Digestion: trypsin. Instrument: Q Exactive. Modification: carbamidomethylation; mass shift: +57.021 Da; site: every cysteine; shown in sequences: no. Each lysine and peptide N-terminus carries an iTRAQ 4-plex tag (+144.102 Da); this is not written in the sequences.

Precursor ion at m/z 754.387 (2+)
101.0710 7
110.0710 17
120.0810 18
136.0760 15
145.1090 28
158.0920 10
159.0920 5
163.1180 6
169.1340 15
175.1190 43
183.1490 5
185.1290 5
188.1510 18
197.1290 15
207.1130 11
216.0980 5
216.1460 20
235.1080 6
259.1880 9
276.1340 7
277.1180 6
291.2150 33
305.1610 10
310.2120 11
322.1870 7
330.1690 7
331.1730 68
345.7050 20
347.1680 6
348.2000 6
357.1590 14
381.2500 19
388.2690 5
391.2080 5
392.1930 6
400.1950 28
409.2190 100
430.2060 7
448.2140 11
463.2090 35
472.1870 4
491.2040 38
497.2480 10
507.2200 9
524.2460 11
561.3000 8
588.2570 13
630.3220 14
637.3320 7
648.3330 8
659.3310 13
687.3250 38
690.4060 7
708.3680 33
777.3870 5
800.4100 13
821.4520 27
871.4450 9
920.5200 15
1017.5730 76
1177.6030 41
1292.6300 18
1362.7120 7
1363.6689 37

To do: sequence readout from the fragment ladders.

With m/z 754.387 and charge 2+, the precursor has a neutral mass of 1506.759 Da.

y series from the C-terminal end, starting value H2O + H+ (19.018):
y1 175.1190: +156.1012 = R
y2 322.1870: +147.0680 = F
y3 409.2190: +87.0320 = S
y4 524.2460: +115.0270 = D
y5 637.3320: +113.0860 = L/I
y6 708.3680: +71.0360 = A
y7 821.4520: +113.0840 = L/I
y8 920.5200: +99.0680 = V
y9 1017.5730: +97.0530 = P
y10 1177.6030: +160.0300 = C(+57.02)
y11 1292.6300: +115.0270 = D
From: last y ion; to: whole peptide (MH+); difference: 215.14 = A with the terminal +144.10

b ions in order from the N-terminus, measured from a proton (1.007):
b1 216.1460: +215.1387 = A with the terminal +144.10
b2 331.1730: +115.0270 = D
b3 491.2040: +160.0310 = C(+57.02)
b4 588.2570: +97.0530 = P
b5 687.3250: +99.0680 = V
b6 800.4100: +113.0850 = L/I
b7 871.4450: +71.0350 = A

The matching sequence is ADCPVIAIDSFR, which has a calculated mass of 1506.762 Da. The masses do not tell L from I, so that choice is not read from the ladders.

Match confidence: 0.99
Identified fragments: 120.0810 = Imm-F, 145.1090 = intact tag, 158.0920 = y1-17, 169.1340 = internal PV-28, 175.1190 = y1, 185.1290 = internal IA, 188.1510 = a1, 197.1290 = internal PV, 207.1130 = internal SF-28, 216.1460 = b1, 235.1080 = internal SF, 305.1610 = y2-17, 310.2120 = internal PVI, 322.1870 = y2, 331.1730 = b2, 357.1590 = internal CPV, 381.2500 = internal PVIA, 391.2080 = y3-18, 392.1930 = y3-17, 409.2190 = y3, 463.2090 = a3, 472.1870 = internal DCPV, 491.2040 = b3, 507.2200 = y4-17, 524.2460 = y4, 588.2570 = b4, 637.3320 = y5, 659.3310 = a5, 687.3250 = b5, 708.3680 = y6, 800.4100 = b6, 821.4520 = y7, 871.4450 = b7, 920.5200 = y8, 1017.5730 = y9, 1177.6030 = y10, 1292.6300 = y11